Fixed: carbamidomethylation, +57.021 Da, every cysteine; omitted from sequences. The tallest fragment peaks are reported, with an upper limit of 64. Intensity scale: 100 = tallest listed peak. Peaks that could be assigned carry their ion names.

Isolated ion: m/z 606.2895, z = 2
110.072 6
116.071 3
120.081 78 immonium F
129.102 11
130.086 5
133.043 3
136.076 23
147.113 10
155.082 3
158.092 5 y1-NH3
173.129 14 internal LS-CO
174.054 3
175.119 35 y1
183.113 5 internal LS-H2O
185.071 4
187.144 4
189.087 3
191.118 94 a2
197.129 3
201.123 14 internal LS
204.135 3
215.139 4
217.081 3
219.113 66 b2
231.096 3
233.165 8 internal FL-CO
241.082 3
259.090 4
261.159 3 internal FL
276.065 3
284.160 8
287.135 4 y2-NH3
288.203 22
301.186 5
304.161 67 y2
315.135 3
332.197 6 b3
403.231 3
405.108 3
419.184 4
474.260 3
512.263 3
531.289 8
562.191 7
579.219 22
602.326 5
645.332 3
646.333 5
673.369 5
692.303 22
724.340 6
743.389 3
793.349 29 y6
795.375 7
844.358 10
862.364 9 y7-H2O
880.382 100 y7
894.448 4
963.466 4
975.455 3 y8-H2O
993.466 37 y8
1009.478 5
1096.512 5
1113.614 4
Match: AFLSIDM(+15.99)NER
Certainty: secure
PTMs: oxidation on M7; Monoisotopic mass: 1210.5652 Da; Precursor mass error: -0.6 ppm; Matched intensity: 67%

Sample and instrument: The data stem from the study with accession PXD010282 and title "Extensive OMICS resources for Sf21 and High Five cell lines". The study covers Spodoptera frugiperda and Trichoplusia ni. Recorded for this sample: strain: Sf21; material: cells; extract: tryptic peptides, high pH reversed-phase prefractionated; method: MaxQuant Andromeda peak list, HCD FTMS. The proteins underwent trypsin digestion. Processing: isotope clusters collapsed and converted to charge 1; other peaks left as measured.